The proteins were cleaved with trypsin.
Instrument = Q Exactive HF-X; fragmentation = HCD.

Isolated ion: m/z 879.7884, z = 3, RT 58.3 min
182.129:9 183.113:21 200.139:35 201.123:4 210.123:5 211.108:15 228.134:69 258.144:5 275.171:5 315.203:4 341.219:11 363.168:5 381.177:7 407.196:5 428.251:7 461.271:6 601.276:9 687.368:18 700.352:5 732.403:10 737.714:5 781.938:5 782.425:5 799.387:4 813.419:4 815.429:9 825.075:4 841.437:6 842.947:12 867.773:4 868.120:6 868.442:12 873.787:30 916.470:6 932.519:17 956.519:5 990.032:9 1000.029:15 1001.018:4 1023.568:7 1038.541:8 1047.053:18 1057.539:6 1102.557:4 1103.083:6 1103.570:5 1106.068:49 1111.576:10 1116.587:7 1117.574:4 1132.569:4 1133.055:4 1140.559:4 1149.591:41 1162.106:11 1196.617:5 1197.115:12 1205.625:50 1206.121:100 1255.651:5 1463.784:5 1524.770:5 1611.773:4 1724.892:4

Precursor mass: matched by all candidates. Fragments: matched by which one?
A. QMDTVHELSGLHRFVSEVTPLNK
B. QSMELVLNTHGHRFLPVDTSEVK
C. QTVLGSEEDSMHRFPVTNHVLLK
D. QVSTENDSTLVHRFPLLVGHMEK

D, i.e. QVSTENDSTLVHRFPLLVGHMEK. Matched fragment ions of the b and y series: 1 for A, 0 for B, 1 for C and 14 for D.

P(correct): 99%
Peak identities: 200.139 a2; 210.123 b2-H2O; 211.108 b2-NH3; 228.134 b2; 258.144 y2-H2O; 407.196 y3; 601.276 y5; 700.352 y6; 732.403 y12 2+; 781.938 y13 2+; 799.387 b14-NH3 2+; 873.787 p-H2O 3+; 932.519 y16 2+; 990.032 y17 2+; 1023.568 y9; 1038.541 b19-H2O 2+; 1047.053 y18 2+; 1102.557 y19-H2O 2+; 1111.576 y19 2+; 1162.106 y20 2+; 1196.617 y21-H2O 2+; 1197.115 y21-NH3 2+; 1205.625 y21 2+; 1206.121 y21 2+ isotope; 1463.784 y12